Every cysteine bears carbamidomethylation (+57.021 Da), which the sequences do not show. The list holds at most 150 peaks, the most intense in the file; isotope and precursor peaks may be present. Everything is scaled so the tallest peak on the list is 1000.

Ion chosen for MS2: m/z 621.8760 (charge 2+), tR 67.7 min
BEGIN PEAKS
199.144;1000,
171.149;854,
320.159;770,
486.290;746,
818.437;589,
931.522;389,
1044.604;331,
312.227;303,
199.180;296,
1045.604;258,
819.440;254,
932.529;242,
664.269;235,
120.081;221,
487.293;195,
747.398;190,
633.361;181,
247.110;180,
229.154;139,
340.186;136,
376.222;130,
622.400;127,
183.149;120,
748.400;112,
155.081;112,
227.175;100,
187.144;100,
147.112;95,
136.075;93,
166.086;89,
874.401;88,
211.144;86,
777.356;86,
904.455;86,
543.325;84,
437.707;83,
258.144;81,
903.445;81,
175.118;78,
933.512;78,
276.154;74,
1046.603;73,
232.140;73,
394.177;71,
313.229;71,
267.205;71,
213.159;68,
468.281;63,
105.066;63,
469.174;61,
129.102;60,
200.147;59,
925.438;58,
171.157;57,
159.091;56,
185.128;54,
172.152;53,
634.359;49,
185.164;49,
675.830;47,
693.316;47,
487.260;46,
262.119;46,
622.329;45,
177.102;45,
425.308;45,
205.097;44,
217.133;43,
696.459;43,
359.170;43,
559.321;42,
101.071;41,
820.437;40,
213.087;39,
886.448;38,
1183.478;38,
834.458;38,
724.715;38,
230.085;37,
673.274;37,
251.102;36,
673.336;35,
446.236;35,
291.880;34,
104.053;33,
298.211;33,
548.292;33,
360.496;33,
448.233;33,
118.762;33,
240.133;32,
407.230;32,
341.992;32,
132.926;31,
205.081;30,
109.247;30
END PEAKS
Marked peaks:
* 147.112 = y1
* 276.154 = y2
* 486.290 = y4
* 633.361 = y5
* 747.398 = y6
* 818.437 = y7
* 931.522 = y8
* 1044.604 = y9
* 199.144 = b2
* 312.227 = b3
* 425.308 = b4
* 129.102 = y1-H2O
* 258.144 = y2-H2O
* 468.281 = y4-H2O
* 171.149 = a2
* 183.149 = int(PL-CO)
* 185.128 = int(LA)
* 185.164 = int(VL-CO)
* 199.180 = int(LL-CO)
* 211.144 = int(PL)
* 213.159 = int(VL)
* 227.175 = int(LL)
* 262.119 = int(NF)
* 298.211 = int(LLA)
* 340.186 = int(PLE)
* 359.170 = int(NFP)
* 446.236 = int(LANF)
* 120.081 = imm. F
* 172.152 = a2 isotope
* 200.147 = b2 isotope
* 313.229 = b3 isotope
* 487.293 = y4 isotope
* 634.359 = y5 isotope
* 748.400 = y6 isotope
* 819.440 = y7 isotope
* 820.437 = y7 2nd isotope
* 932.529 = y8 isotope
* 1045.604 = y9 isotope
* 1046.603 = y9 2nd isotope
What it could be:
1) VVLLANFPLEK [near certain]
PTMs: none
Mass error: -0.7 ppm
Explained intensity: 64%
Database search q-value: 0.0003
Protein: Di-N-acetylchitobiase (LOC116293825, A0A6P8HN95)
Precursor neutral mass: 1241.737 Da
Order taken from the database: P8-L9

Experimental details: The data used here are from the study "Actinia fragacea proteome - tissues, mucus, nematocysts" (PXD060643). In terms of species, the sample is from Actinia fragacea. Recorded for this sample: material: nematocysts; extract: SDT buffer protein extract, trypsin digest. Proteolysis: trypsin. The measurements were made on Q Exactive HF.